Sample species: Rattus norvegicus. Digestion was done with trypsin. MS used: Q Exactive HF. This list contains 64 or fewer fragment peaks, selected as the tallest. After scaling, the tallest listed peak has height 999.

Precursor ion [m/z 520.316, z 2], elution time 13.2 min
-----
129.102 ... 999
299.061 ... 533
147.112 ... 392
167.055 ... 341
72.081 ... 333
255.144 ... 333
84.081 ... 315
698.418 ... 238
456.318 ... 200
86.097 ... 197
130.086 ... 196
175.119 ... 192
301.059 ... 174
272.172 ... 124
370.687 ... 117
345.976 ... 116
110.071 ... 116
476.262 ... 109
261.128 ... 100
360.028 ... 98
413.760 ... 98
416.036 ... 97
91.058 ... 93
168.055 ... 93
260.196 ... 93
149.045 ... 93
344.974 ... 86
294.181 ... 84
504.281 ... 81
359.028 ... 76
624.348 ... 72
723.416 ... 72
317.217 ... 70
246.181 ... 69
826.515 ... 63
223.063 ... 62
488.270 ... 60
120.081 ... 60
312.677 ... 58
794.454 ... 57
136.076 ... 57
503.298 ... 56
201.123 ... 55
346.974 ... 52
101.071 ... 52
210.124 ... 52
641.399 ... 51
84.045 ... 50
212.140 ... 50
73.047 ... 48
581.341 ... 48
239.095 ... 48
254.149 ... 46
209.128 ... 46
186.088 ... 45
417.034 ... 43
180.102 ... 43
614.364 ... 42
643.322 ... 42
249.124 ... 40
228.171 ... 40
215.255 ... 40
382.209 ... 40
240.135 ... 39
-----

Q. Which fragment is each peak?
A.
| m/z | ion |
|---|---|
| 72.08 | immonium V |
| 84.05 | immonium Q-NH3 |
| 84.08 | immonium K-NH3 |
| 101.07 | immonium Q |
| 129.10 | y(1)-H2O |
| 130.09 | y(1)-NH3 |
| 147.11 | y(1) |
| 228.17 | y(2)-H2O |
| 240.14 | b(6)-NH3(2+) |
| 246.18 | y(2) |
| 312.68 | b(7)(2+) |
| 317.22 | y(3) |
| 382.21 | b(5)-NH3 |
| 413.76 | y(8)(2+) |
| 624.35 | b(7) |
| 641.40 | y(6) |
| 698.42 | y(7) |
| 723.42 | b(8) |
| 794.45 | b(9) |
| 826.52 | y(8) |

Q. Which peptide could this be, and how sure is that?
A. GGVKGPQVAVK
P(correct): 99%

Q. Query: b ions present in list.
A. b7, b8 and b9.

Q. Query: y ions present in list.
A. y1, y2, y3, y6, y7 and y8.